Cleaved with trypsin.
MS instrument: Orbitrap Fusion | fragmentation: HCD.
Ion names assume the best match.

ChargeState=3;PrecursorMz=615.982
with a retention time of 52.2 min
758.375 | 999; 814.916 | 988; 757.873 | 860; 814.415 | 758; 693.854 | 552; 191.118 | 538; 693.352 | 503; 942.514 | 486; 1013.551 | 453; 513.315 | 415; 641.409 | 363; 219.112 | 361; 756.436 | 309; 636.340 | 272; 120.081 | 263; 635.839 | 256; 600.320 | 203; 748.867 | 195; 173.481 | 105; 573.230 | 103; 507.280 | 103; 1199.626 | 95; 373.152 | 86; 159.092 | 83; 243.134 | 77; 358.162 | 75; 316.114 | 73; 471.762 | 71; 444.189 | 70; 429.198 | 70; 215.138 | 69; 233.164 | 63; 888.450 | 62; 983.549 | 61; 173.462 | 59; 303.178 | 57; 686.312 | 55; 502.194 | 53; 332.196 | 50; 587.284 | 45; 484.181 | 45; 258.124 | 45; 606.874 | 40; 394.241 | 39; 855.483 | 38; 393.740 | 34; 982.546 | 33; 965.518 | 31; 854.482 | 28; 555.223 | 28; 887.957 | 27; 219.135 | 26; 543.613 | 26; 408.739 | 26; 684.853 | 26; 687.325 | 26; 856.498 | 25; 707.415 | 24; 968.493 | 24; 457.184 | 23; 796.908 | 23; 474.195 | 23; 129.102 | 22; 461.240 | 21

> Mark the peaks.
mz,ion
758.375,y(13)(2+) isotope
814.916,y(14)(2+) isotope
757.873,y(13)(2+)
814.415,y(14)(2+)
693.854,y(12)(2+) isotope
191.118,a(2)
693.352,y(12)(2+)
942.514,y(8)
1013.551,y(9)
513.315,y(5)
641.409,y(6)
219.112,b(2)
756.436,y(7)
636.340,y(11)(2+) isotope
120.081,F immonium
635.839,y(11)(2+)
600.320,y(10)(2+)
748.867,y(13)-H2O(2+)
507.280,y(9)(2+)
1199.626,y(10)
373.152,internal-DAW
159.092,W immonium
243.134,internal-IE
358.162,internal-IED
316.114,internal-EDA
471.762,y(8)(2+)
444.189,internal-DAWA
429.198,internal-IEDA
215.138,internal-IE-CO
303.178,y(3)
502.194,internal-EDAW
332.196,b(3)
258.124,internal-AW
887.957,y(15)(2+)
461.240,b(4)

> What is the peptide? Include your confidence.
AFIEDAWAWDKPIAGR
Estimated confidence: 0.99

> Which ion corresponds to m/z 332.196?
The peak at m/z 332.196 comes from b(3), that is, the first 3 residues (AFI), charge 1+.